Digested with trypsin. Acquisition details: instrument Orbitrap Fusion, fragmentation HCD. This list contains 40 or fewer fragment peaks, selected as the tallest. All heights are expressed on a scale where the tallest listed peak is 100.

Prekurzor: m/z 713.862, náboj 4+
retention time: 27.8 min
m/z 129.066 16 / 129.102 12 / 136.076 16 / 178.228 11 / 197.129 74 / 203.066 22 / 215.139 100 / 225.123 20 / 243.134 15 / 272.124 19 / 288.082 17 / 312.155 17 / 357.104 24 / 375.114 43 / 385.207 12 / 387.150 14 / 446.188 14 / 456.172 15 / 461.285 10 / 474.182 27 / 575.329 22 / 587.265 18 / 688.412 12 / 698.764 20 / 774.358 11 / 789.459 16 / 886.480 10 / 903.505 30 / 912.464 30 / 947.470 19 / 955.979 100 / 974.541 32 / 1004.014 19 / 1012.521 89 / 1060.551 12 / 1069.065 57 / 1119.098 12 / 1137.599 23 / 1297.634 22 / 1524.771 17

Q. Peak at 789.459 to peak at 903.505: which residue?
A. The step is 114.046; asparagine (N) has residue mass 114.043 and matches it.

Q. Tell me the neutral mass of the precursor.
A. Evaluating 4 × (m/z − 1.00728) gives 2851.419 Da.

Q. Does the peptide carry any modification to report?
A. Yes - carbamidomethylation on C16.

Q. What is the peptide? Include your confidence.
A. EISDGDVIISGNKNLC(cam)YANTINWKK
Confidence: confident, 99%
Also possible: -

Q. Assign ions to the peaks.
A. y1-18 129.10, Imm-Y 136.08, int SD 203.07, a2 215.14, b2-18 225.12, b2 243.13, int GDV 272.12, int DGD 288.08, b3-18 312.16, int SDGD 375.11, int GDVI 385.21, int DGDV 387.15, y3 461.29, y4 575.33, y5 688.41, y6 789.46, y7-17 886.48, y7 903.51, y15^2 912.46, y16-17^2 947.47, y16^2 955.98, y8 974.54, y17-17^2 1004.01, y17^2 1012.52, y18-17^2 1060.55, y18^2 1069.07, y9 1137.60, y10 1297.63, y12 1524.77

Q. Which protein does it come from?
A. Epidermal growth factor receptor (EGFR, P00533), residues 455 to 479.

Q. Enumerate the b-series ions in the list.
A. b2.

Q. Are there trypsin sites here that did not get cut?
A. 2, namely after K13 and K24.